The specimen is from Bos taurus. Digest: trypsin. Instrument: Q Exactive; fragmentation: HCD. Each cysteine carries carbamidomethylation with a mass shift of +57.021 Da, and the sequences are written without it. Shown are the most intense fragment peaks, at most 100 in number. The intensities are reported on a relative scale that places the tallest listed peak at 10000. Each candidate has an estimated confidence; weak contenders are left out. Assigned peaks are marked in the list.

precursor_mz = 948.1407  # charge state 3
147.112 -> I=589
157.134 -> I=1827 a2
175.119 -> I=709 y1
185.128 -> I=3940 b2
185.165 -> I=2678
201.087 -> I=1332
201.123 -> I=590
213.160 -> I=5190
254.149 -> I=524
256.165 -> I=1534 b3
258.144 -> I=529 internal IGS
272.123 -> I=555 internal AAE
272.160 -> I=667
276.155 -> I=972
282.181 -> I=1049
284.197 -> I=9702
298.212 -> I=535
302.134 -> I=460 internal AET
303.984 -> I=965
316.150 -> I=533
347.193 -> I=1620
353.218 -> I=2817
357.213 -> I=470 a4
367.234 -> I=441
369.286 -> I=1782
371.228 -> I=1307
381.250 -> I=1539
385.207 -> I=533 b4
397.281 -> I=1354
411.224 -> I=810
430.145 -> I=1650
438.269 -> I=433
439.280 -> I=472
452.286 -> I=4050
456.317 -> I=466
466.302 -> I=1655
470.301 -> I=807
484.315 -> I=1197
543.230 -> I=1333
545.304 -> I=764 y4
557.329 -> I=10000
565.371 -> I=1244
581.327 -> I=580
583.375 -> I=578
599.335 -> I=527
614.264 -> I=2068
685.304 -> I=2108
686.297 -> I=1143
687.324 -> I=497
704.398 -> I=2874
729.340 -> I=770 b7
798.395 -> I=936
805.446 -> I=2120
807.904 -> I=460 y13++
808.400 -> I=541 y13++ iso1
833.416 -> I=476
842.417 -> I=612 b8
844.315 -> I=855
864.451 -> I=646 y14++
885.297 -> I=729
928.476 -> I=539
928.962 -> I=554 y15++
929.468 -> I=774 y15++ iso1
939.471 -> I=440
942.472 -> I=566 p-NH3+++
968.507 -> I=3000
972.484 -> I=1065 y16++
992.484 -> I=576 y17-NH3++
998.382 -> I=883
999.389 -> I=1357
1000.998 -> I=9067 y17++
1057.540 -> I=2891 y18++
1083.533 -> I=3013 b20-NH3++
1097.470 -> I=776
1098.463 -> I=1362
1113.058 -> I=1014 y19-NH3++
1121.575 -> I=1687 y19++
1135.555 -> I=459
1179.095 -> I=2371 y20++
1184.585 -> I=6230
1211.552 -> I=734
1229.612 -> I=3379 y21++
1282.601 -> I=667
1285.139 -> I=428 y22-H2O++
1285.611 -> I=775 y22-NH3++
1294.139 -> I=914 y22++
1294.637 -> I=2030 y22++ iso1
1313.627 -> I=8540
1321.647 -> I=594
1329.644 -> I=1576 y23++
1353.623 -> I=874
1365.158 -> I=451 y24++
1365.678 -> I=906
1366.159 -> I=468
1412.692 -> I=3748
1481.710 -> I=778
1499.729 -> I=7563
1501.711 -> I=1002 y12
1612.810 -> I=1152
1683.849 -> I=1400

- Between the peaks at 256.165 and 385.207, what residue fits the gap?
  gap=129.042; residue=glutamate (E); residue mass=129.043

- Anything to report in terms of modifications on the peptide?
  No modification to report.

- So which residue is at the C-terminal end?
  R = arginine.

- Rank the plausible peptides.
  IAAETDQIGSEIIEELGEQRDQLER
Probability correct: 0.99

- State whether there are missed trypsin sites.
  Missed cleavages: 1; C-terminal to R20.

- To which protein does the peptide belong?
  Vesicle transport through interaction with t-SNAREs homolog 1B (VTI1B, Q2KIU0), residues 152 to 176.

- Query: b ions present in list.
  b2, b3, b4, b7 and b8.